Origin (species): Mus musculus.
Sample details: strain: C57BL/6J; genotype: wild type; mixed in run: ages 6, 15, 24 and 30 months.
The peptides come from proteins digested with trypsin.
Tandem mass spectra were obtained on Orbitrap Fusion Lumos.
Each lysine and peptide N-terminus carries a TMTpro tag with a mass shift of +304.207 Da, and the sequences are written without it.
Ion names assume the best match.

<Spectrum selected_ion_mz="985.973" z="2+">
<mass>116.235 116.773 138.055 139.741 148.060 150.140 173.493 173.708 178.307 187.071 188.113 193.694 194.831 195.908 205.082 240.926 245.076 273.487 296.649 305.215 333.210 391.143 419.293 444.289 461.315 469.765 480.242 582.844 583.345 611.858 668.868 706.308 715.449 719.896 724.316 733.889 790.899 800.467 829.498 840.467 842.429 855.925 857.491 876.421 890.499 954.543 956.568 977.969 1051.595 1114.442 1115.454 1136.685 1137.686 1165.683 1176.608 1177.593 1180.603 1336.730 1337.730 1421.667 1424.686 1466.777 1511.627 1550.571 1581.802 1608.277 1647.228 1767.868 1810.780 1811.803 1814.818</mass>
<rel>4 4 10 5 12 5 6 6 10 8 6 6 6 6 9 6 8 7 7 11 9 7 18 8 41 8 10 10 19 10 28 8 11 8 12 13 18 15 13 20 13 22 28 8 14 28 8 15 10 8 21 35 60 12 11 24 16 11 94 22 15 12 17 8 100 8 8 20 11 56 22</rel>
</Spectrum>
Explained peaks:
148.060 → y1 +E
205.082 → y2 +G
391.143 → y4 +EG
461.315 → b1 +R
800.467 → b6
857.491 → b7 +G
954.543 → b8 +P
1051.595 → b9 +P
582.844 → b10++ +I
1336.730 → b12 +GD
668.868 → b12++
790.899 → b14++ +ED
187.071 → y2-H2O
840.467 → b7-NH3
829.498 → a7
480.242 → internal PPIGD
305.215 → cleaved tag
Sequence: RPGGAGGPPIGDEDEGGE
Posterior probability: 99%
Chemical formula: C75[13C]7H128N22[15N]2O32
Intensity explained: 24%
Specificity: one end was not made by the enzyme